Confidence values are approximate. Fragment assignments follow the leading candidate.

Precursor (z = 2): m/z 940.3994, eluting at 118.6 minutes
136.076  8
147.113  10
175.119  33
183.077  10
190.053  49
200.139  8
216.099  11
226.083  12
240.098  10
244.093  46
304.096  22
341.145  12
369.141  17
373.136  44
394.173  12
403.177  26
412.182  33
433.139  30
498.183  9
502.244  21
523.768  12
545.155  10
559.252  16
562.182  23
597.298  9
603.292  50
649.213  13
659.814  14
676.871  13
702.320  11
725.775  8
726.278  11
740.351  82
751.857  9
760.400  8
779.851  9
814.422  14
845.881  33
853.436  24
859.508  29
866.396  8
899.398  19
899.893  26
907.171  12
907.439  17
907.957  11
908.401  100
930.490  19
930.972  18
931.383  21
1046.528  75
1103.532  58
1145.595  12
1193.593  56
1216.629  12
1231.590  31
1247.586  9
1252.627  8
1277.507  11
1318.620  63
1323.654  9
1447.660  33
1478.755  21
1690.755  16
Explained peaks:
imm(Y)	136.076
y1	175.119
b1	190.053
int. SQ	216.099
int. NE-H2O	226.083
b2-CH4SO	240.098
int. NE	244.093
b2	304.096
b3-CH4SO	369.141
int. NEE	373.136
y2	403.177
b3	433.139
b4-CH4SO	498.183
y3	502.244
b4-NH3	545.155
b4	562.182
y4	603.292
b5	649.213
y10^2	659.814
y5	740.351
y12-H2O^2	779.851
y13^2	845.881
y6	853.436
p-CH4SO^2	908.401
y8	1103.532
y9	1231.590
b10	1277.507
y10	1318.620
y11	1447.660
y13	1690.755
Top candidate: [Acetyl]-M[Oxidation]NEESQYSIHTVC[Nethylmaleimide]R - 99%
Modified residues: acetylation on the N-terminus, oxidation on M1 and N-ethylmaleimide on C13 | Formula: C77H118N22O29S2 | Calculated monoisotopic mass: 1878.7876 Da | Explained intensity: 61% | Bond coverage: 12 of 13 | Taxon: Drosophila melanogaster | Precursor neutral mass: 1878.784 Da | Residues the ladder does not order: Y7-S8

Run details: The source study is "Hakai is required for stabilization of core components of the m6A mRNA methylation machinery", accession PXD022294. The analysed material came from Drosophila melanogaster. Sample conditions: strain: S2R+; material: cells; genotype: control knockdown (lacZ dsRNA). Proteins were digested with trypsin. Recorded with HCD fragmentation (instrument: Q Exactive Plus).